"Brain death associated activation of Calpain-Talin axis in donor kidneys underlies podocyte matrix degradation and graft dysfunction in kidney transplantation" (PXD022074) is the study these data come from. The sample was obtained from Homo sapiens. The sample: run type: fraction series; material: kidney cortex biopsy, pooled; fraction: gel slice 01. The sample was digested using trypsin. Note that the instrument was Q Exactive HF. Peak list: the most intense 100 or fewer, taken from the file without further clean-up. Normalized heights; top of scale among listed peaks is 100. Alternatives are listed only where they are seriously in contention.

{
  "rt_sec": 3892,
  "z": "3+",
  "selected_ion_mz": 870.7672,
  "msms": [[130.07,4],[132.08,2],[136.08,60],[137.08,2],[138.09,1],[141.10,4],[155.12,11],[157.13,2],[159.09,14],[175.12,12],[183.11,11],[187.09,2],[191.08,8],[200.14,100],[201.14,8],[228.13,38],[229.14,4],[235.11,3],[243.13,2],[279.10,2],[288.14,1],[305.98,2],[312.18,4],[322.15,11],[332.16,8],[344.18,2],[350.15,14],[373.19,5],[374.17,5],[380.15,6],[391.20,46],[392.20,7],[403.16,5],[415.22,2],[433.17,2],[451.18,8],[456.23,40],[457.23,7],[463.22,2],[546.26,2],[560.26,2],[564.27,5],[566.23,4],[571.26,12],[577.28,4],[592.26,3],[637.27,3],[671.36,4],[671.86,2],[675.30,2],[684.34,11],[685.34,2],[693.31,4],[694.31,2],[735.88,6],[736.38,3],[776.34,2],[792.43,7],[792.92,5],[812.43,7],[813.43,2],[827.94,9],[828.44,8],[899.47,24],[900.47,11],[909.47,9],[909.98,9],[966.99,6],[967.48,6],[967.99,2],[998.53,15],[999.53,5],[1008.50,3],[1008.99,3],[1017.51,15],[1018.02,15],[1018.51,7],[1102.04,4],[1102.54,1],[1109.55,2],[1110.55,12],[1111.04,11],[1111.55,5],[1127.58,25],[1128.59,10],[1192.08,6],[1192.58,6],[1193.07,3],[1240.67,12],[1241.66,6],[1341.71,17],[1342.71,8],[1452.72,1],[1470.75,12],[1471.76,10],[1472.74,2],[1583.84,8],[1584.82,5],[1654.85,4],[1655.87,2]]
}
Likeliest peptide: NLYWTDYALETIEVSKIDGSHR
P(correct): 0.99
Modifications: none | Molecular formula: C117H176N30O38 | Cleavages seen: 19 of 21 | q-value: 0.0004 | From protein: Low-density lipoprotein receptor-related protein 2 (LRP2, P98164) | Taxon: Homo sapiens | Residues whose order the peaks leave open: N1-L2, G19-S20
Matched peaks:
136.08,Imm-Y
137.08,Imm-Y isotope
159.09,Imm-W
175.12,y1
200.14,a2
201.14,a2 isotope
228.13,b2
229.14,b2 isotope
235.11,int. YA
243.13,int. LE
279.10,int. DY
288.14,int. WT
312.18,y2
344.18,int. LET
373.19,b3-H2O
374.17,b3-NH3
380.15,int. TDY
391.20,b3
392.20,b3 isotope
403.16,int. WTD
415.22,int. ALET
451.18,int. TDYA
456.23,y4
457.23,y4 isotope
463.22,int. DYAL
566.23,int. YWTD
571.26,y5
577.28,b4
671.36,y12++
671.86,y12++ isotope
684.34,y6
685.34,y6 isotope
735.88,y13++
736.38,y13++ isotope
792.43,y14++
792.92,y14++ isotope
812.43,y7
813.43,y7 isotope
827.94,y15++
828.44,y15++ isotope
899.47,y8
900.47,y8 isotope
909.47,y16++
909.98,y16++ isotope
966.99,y17++
998.53,y9
999.53,y9 isotope
1008.50,y18-H2O++
1017.51,y18++
1018.02,y18++ isotope
1102.04,y19-NH3++
1102.54,y19-NH3++ isotope
1110.55,y19++
1127.58,y10
1128.59,y10 isotope
1192.08,y20++
1192.58,y20++ isotope
1193.07,y20++ 2nd isotope
1240.67,y11
1241.66,y11 isotope
1341.71,y12
1342.71,y12 isotope
1470.75,y13
1471.76,y13 isotope
1583.84,y14